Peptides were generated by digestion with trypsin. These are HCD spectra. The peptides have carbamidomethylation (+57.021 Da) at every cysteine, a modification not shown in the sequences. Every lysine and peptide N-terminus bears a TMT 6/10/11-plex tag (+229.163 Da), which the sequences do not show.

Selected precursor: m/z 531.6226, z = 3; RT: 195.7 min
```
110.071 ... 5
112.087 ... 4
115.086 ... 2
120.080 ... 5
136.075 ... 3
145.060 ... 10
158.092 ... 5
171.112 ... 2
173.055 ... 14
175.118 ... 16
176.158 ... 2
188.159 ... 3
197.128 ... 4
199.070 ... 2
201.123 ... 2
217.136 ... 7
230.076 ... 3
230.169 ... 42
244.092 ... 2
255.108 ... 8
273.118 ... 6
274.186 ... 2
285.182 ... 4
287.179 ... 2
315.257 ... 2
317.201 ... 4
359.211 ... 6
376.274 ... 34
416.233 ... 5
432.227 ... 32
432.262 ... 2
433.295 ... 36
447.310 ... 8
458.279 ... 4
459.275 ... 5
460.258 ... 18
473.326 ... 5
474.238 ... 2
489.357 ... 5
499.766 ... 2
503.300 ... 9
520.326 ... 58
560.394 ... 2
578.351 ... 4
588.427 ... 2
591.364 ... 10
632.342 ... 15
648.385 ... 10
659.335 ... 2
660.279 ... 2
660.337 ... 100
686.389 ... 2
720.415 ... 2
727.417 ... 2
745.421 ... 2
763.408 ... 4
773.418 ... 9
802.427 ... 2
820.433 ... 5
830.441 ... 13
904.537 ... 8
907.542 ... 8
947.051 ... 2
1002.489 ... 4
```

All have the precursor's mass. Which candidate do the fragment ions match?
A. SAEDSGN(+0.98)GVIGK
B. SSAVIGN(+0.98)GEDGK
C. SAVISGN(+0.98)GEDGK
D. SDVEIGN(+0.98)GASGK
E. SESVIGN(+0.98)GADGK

Final answer: D, SDVEIGN(+0.98)GASGK.

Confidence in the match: 0.99
Peak annotations:
376.27: y1
433.30: y2
520.33: y3
591.36: y4
648.39: y5
763.41: y6
820.43: y7
317.20: b1
432.23: b2
660.34: b4
773.42: b5
830.44: b6
1002.49: b8
287.18: y4-H2O++
802.43: y7-H2O
503.30: a3
632.34: a4
745.42: a5
145.06: internal SG
171.11: internal IG
173.06: internal GN(+0.98)
230.08: internal GN(+0.98)G
244.09: internal N(+0.98)GA
273.12: internal GASG
230.17: cleaved tag